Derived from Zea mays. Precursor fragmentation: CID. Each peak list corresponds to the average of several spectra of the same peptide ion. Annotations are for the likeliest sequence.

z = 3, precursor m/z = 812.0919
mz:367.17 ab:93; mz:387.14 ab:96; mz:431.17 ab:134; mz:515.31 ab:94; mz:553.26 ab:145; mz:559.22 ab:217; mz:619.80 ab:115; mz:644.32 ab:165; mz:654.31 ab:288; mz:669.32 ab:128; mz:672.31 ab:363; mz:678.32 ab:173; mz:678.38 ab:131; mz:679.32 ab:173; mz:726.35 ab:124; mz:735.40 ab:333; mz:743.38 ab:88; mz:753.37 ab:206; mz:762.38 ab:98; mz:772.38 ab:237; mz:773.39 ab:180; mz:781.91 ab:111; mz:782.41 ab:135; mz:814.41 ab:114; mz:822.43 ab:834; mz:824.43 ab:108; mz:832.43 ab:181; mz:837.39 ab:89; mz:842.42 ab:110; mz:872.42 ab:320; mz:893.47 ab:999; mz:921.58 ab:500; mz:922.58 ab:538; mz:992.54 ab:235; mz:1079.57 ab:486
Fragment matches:
m/z 893.47: y8
m/z 822.43: y7
m/z 1079.57: y10
m/z 672.31: b6
m/z 735.40: y6
m/z 872.42: b8
m/z 654.31: b6-H2O
m/z 992.54: y9
m/z 559.22: b5
m/z 753.37: b7-H2O
m/z 832.43: y15 2+
m/z 773.39: y14-NH3 2+
m/z 644.32: a6
m/z 782.41: y14 2+ 13C
m/z 431.17: b4
m/z 678.38: y5
m/z 781.91: y14 2+
m/z 387.14: int. EEQ
Best hit: ATEEQLVTPWTVSVASGYNLLR
Conf.: 99%
Could also be: n/a
PTMs: none | Chemical formula: C109H172N28O35 | Calculated mass: 2433.2540 Da | Residues the ladder does not order: A1-E4, P9-V12, Y18-R22